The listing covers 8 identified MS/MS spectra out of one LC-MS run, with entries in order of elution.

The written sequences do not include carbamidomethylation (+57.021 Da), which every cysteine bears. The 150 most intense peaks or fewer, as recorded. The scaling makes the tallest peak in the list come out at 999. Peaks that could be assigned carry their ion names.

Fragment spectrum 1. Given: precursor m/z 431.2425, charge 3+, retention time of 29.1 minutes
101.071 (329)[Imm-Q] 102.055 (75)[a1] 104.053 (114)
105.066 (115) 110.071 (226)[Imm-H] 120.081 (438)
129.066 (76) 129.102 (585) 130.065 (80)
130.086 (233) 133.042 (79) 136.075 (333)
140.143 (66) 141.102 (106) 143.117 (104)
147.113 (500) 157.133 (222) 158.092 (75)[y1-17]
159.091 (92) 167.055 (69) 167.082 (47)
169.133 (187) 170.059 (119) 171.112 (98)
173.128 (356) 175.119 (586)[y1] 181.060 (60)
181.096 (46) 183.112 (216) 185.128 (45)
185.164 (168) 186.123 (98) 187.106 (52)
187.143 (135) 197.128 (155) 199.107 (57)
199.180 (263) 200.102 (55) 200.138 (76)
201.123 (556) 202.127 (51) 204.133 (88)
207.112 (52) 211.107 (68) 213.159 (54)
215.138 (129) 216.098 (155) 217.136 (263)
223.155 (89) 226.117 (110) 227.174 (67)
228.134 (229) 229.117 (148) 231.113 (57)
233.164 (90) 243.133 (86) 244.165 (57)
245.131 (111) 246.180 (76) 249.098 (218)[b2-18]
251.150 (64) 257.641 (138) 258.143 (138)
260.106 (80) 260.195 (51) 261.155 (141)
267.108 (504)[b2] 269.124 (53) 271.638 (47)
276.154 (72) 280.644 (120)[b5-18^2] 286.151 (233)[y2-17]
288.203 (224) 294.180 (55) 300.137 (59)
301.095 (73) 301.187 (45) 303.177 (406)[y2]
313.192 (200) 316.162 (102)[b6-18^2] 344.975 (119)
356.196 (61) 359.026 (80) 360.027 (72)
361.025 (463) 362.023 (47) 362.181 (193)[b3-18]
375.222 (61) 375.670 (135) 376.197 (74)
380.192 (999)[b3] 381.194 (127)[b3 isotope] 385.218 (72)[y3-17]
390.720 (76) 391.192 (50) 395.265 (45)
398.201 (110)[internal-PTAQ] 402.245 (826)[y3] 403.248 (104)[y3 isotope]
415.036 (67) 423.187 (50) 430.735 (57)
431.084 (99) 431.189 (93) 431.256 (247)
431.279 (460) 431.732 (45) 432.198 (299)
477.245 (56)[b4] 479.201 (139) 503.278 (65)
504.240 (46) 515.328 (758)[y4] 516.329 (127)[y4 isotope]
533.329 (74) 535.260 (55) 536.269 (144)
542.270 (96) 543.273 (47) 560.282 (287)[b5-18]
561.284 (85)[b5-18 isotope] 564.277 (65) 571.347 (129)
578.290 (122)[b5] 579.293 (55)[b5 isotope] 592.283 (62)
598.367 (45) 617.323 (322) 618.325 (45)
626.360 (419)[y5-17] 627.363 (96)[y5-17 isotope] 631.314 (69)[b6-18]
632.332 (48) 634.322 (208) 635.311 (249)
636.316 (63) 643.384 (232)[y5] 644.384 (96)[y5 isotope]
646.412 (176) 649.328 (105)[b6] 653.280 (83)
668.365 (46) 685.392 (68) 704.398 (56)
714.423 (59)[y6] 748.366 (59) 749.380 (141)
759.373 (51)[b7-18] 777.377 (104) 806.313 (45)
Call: EHIPTAQLVQR
ID confidence: 0.99
Other candidates: none found
PTMs: none
Monoisotopic mass: 1290.7044 Da
Precursor error: +1.0 ppm
Explained intensity: 35%
Protein match: Proteasome subunit alpha type (LOC116299572, A0A6P8I685)
Location: 102-112

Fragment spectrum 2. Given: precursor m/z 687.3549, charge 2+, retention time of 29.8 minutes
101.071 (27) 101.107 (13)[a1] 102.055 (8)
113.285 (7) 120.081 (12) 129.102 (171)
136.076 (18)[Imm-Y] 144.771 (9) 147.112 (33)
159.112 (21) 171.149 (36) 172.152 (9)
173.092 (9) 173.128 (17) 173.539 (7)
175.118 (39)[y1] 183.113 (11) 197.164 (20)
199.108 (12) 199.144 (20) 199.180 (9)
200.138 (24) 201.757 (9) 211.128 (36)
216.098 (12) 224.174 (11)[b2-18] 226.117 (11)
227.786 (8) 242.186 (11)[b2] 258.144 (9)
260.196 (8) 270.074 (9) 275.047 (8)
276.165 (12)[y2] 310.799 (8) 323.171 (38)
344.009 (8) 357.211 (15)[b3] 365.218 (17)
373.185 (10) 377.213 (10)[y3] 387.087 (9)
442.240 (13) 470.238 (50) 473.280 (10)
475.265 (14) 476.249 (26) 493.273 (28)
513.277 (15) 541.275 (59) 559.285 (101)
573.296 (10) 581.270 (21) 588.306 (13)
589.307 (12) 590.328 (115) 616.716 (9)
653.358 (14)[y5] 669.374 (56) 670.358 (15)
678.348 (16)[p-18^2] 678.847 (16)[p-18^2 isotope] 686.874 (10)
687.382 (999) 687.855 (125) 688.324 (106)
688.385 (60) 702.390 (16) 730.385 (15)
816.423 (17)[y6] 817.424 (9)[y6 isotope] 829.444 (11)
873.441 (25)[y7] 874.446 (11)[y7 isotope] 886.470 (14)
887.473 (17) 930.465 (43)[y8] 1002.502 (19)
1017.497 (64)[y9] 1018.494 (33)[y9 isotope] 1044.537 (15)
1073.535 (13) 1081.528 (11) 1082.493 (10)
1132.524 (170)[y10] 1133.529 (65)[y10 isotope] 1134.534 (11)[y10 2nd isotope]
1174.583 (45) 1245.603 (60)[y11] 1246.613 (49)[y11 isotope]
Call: KLDSGGYYITTR
ID confidence: 0.99
Other candidates: none found
PTMs: none
Monoisotopic mass: 1372.6987 Da
Precursor error: -2.5 ppm
Explained intensity: 21%
Protein match: Tyrosine-protein kinase (LOC116293579, A0A6P8HPA2)
Location: 197-208

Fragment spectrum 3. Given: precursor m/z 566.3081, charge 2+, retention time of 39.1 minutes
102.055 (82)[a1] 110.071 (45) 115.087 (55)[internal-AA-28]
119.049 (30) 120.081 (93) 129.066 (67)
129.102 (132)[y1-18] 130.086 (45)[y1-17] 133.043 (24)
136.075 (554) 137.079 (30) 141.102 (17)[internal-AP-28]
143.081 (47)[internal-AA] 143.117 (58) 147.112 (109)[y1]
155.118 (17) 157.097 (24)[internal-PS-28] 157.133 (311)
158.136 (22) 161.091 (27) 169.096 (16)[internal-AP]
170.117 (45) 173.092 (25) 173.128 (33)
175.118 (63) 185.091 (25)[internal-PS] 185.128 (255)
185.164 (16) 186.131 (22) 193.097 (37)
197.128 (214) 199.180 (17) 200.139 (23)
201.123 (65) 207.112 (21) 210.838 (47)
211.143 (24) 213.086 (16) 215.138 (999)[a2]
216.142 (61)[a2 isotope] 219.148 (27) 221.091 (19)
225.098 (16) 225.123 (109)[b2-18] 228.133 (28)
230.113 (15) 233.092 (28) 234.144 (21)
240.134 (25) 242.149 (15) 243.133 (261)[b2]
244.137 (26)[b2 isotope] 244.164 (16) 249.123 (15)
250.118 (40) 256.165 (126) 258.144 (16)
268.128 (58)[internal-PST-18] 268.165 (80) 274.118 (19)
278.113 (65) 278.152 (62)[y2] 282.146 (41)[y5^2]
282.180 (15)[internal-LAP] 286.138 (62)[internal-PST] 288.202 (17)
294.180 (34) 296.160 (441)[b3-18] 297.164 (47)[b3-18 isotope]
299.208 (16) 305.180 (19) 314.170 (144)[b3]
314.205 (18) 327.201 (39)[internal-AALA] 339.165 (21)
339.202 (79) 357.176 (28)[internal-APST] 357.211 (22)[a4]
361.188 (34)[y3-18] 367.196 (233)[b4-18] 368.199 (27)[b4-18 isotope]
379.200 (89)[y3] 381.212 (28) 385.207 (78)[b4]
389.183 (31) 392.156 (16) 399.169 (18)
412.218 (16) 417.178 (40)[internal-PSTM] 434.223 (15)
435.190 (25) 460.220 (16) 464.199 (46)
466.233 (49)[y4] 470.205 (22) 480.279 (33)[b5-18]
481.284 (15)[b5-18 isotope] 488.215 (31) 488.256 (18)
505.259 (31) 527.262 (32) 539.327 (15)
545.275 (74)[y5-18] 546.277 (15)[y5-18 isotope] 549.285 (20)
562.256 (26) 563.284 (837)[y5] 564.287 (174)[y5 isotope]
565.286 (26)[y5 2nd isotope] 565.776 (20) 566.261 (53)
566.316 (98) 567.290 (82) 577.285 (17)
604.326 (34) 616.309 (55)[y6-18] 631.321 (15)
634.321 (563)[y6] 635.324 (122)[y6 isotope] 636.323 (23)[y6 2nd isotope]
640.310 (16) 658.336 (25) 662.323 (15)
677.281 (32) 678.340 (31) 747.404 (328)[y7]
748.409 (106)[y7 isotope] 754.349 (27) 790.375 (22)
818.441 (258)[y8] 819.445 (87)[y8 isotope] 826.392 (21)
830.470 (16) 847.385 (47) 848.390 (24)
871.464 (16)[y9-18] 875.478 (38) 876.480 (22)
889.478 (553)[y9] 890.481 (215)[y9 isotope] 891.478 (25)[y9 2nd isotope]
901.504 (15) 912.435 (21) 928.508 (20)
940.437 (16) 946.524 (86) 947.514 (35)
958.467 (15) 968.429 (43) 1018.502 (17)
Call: EIAALAPSTMK
ID confidence: 0.99
Other candidates: none found
PTMs: none
Monoisotopic mass: 1130.6005 Da
Precursor error: +1.0 ppm
Explained intensity: 62%
Protein match: Actin, cytoplasmic 1-like (LOC116295044, A0A6P8I139)
Location: 317-327
Further peaks fit a co-eluting peptide: AIAGTLVAEASK, 2+, precursor 565.83. Ions: 185.13 is b2; 234.14 is y2; 256.17 is b3; 305.18 is y3; 434.22 is y4; 505.26 is y5; 604.33 is y6; 875.48 is y9

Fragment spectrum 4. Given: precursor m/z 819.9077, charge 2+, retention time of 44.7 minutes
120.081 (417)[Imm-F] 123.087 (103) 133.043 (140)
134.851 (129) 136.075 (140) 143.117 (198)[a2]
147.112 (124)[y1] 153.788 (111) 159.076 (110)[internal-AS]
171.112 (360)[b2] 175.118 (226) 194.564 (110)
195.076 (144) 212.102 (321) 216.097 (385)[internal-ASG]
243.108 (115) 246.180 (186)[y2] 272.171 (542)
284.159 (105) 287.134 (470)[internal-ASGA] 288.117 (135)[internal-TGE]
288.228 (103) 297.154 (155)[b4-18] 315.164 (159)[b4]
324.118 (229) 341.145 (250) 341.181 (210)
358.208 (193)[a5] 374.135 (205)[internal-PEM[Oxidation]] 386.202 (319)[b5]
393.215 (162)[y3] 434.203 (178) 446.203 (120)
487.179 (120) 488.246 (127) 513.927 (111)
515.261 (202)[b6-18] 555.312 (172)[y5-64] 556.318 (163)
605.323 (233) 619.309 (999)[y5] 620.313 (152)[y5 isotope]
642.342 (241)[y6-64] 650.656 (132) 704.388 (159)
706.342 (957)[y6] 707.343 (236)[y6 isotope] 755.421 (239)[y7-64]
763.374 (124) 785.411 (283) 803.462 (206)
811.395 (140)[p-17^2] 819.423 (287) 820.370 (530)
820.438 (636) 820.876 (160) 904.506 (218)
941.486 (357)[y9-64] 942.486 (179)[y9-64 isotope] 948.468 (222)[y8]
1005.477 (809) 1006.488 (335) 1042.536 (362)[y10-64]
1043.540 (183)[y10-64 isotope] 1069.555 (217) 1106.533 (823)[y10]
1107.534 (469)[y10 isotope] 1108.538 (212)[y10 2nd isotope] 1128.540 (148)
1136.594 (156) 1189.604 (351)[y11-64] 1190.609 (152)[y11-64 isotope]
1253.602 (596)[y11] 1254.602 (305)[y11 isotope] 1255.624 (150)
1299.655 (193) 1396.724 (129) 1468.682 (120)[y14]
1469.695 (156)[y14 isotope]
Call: VASGAFTGEISPEM[Oxidation]VK
ID confidence: 0.99
Other candidates: none found
PTMs: oxidation on M14
Monoisotopic mass: 1637.7971 Da
Precursor error: +2.3 ppm
Explained intensity: 56%
Protein match: Triosephosphate isomerase (LOC116304410, A0A6P8IS64)
Location: 68-83

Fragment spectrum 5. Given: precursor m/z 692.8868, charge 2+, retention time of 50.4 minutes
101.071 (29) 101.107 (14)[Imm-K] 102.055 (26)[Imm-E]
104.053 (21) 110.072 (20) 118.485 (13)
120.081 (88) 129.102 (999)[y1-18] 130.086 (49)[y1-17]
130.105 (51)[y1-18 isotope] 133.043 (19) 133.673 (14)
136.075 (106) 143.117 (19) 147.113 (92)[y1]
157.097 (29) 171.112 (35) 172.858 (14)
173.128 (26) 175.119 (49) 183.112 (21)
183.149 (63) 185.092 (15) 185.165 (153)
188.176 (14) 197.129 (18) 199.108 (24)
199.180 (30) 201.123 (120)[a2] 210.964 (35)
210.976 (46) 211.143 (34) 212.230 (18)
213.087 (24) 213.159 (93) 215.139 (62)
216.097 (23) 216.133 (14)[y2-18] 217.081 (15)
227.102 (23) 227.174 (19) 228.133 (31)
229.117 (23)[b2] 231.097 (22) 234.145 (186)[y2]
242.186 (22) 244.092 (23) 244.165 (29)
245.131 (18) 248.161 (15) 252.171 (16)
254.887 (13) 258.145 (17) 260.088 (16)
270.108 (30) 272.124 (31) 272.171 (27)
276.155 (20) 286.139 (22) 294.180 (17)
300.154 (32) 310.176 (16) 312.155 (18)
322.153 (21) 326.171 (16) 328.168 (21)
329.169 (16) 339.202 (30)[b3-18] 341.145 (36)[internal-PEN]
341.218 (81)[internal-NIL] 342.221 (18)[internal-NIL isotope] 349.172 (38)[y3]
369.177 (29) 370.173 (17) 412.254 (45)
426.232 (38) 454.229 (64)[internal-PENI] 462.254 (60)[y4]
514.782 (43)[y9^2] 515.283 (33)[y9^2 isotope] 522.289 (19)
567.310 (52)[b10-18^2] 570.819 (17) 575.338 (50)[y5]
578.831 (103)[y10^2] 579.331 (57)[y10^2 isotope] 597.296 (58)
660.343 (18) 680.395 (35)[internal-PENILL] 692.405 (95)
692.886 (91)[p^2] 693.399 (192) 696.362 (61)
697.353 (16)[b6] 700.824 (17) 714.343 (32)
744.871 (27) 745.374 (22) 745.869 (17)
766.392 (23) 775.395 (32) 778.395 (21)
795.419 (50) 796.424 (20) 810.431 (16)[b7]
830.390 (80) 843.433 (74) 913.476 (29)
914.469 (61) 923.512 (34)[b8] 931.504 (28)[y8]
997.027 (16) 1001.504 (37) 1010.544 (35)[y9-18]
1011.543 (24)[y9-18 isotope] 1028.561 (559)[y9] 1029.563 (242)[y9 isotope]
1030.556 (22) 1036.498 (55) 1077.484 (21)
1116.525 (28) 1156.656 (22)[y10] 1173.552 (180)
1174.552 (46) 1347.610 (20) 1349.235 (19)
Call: DLKPENILLDSK
ID confidence: 0.99
Other candidates: none found
PTMs: none
Monoisotopic mass: 1383.7609 Da
Precursor error: -1.4 ppm
Explained intensity: 51%
Protein match: Serine/threonine-protein kinase Sgk1-like isoform X1 (LOC116294059, A0A6P8HQR3)
Location: 284-295

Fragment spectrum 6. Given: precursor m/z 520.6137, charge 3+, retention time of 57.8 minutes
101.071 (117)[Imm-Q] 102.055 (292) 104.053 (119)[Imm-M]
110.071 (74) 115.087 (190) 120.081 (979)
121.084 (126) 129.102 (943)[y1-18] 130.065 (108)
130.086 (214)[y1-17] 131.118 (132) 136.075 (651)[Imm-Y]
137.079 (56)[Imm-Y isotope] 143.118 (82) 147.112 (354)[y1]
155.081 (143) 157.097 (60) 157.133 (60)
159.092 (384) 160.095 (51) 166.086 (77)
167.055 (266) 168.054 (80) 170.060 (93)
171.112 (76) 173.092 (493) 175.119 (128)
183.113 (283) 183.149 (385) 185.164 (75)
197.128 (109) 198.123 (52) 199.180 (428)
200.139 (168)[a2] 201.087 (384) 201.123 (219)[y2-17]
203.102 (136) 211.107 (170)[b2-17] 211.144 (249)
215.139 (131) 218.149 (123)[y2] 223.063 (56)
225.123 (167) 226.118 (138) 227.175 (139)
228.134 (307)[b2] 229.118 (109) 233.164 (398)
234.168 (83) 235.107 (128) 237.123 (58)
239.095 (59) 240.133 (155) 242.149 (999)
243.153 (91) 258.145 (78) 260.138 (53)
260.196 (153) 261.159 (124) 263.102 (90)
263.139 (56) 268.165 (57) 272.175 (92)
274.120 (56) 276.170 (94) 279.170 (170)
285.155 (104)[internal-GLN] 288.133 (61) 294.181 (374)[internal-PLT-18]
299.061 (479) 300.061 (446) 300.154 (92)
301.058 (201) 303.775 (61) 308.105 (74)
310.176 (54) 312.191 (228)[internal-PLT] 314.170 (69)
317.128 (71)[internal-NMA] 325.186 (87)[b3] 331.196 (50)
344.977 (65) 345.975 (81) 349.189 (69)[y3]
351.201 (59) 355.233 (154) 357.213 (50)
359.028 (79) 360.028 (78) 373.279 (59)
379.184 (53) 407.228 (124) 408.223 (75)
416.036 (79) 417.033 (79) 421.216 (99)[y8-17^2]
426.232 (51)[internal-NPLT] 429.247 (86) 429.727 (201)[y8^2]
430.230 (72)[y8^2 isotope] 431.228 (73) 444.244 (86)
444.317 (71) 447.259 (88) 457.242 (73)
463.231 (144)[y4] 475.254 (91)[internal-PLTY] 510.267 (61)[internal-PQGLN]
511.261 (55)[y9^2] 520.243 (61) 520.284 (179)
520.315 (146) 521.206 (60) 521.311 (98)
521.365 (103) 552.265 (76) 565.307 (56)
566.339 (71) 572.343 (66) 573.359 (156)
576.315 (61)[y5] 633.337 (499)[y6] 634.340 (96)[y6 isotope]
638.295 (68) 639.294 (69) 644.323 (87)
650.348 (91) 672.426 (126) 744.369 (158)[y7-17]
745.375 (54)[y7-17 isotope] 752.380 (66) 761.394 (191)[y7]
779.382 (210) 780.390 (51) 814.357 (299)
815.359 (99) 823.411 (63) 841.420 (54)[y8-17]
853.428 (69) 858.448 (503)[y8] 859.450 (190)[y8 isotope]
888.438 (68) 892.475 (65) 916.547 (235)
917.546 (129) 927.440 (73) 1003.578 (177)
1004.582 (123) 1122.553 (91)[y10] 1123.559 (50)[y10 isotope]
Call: LNPLTYPQGLNMAK
ID confidence: 0.99
Other candidates: none found
PTMs: none
Monoisotopic mass: 1558.8177 Da
Precursor error: +1.0 ppm
Explained intensity: 31%
Protein match: Ras-related C3 botulinum toxin substrate 1 (LOC116303415, A0A6P8IPL5)
Location: 134-147

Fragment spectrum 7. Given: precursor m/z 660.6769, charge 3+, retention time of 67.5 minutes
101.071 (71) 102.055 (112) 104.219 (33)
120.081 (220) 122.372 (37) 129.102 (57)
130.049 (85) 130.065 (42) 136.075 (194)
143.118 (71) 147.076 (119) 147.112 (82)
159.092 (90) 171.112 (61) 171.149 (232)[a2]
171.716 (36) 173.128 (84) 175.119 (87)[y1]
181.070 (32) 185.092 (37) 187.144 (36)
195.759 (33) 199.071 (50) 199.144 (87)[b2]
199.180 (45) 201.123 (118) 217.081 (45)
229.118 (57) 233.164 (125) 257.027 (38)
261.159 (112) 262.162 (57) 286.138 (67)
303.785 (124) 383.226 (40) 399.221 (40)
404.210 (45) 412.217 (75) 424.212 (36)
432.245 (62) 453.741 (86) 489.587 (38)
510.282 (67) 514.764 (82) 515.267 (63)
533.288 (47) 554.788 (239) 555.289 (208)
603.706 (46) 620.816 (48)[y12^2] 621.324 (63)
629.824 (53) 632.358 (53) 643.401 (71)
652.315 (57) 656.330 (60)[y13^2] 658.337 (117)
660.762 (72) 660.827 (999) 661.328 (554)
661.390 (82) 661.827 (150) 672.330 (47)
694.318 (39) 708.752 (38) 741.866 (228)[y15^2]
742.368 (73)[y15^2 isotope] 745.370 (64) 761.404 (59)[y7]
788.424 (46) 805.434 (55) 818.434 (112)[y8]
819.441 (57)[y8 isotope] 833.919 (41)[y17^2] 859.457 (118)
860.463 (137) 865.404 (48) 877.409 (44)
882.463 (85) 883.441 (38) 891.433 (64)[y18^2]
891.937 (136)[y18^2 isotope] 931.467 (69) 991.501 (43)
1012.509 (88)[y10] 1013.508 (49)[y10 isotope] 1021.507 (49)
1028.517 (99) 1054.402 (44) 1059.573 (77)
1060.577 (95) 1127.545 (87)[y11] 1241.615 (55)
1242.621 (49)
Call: VVDALGNAIDGHGPITSSTR
ID confidence: 0.99
Other candidates: none found
PTMs: none
Monoisotopic mass: 1979.0072 Da
Precursor error: +0.8 ppm
Explained intensity: 17%
Protein match: ATP synthase subunit alpha (LOC116299282, A0A6P8ICY6)
Location: 152-171

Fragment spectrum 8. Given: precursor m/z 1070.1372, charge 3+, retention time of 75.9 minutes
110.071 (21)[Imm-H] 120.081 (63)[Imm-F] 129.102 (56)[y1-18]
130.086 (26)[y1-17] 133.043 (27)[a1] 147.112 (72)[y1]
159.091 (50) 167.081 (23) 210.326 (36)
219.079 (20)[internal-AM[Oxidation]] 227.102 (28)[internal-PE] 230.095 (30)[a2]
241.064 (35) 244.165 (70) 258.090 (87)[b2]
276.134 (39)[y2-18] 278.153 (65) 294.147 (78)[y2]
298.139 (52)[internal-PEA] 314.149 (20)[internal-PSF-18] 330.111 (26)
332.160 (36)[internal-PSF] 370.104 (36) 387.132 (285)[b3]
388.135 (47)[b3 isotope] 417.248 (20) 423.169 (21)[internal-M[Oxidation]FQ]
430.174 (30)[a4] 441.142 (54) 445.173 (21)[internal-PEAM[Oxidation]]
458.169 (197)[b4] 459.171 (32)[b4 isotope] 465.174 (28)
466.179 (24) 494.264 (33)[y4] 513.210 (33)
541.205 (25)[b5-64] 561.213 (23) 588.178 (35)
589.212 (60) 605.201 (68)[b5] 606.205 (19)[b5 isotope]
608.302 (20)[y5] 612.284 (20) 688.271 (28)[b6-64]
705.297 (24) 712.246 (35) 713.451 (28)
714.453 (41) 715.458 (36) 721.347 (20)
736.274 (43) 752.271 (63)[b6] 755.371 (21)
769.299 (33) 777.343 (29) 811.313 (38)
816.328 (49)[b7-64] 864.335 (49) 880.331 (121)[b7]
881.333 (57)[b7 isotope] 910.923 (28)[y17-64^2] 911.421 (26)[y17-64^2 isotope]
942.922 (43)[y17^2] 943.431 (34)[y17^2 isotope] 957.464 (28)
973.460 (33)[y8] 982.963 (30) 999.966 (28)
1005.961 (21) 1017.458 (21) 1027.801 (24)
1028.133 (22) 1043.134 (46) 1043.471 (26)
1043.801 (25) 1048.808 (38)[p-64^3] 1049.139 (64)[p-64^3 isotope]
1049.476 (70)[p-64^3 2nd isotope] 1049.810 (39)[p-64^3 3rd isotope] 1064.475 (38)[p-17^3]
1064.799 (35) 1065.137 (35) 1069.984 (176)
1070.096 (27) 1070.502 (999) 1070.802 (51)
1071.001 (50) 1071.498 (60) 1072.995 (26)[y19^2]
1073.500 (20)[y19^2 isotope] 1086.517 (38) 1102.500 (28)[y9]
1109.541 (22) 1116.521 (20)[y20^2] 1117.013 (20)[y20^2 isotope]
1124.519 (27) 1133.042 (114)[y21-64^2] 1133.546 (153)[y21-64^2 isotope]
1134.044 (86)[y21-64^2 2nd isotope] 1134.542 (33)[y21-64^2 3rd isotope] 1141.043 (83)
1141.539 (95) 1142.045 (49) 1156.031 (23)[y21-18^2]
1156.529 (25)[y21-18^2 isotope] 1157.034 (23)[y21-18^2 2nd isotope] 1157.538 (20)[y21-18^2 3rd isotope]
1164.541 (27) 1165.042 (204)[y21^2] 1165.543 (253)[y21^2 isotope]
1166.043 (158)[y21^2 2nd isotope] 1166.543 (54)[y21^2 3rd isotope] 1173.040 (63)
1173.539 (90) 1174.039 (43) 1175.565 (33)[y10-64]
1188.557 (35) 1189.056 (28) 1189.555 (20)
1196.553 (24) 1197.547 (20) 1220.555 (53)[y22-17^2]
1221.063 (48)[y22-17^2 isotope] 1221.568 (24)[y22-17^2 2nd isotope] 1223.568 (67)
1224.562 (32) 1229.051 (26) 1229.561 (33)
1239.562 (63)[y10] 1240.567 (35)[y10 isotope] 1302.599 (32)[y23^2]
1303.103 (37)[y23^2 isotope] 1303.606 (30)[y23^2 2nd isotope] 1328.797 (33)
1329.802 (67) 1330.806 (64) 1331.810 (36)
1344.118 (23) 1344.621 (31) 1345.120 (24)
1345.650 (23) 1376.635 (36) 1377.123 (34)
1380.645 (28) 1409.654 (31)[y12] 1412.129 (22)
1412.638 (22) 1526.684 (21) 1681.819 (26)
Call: CPEAM[Oxidation]FQPSFLGMESAGIHETTYNSIM[Oxidation]K
ID confidence: 0.90
Other candidates: CPEAM[Oxidation]FQPSFLGM[Oxidation]ESAGIHETTYNSIMK (prob. 0.05)
PTMs: oxidation on M5 and oxidation on M27
Monoisotopic mass: 3207.4021 Da
Precursor error: -3.8 ppm
Explained intensity: 49%
Protein match: Actin, cytoplasmic-like (LOC116305986, A0A6P8IXP3)
Location: 258-285

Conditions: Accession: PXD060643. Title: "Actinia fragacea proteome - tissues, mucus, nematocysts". In terms of species, the sample is from Actinia fragacea. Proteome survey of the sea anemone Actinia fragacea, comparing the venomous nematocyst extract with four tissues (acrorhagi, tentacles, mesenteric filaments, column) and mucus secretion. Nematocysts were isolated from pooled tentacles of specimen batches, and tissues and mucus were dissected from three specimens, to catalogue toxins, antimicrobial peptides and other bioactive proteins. Recorded for this sample: material: nematocysts; extract: SDT buffer protein extract, trypsin digest. The sample was digested using trypsin. Which instrument? Q Exactive HF.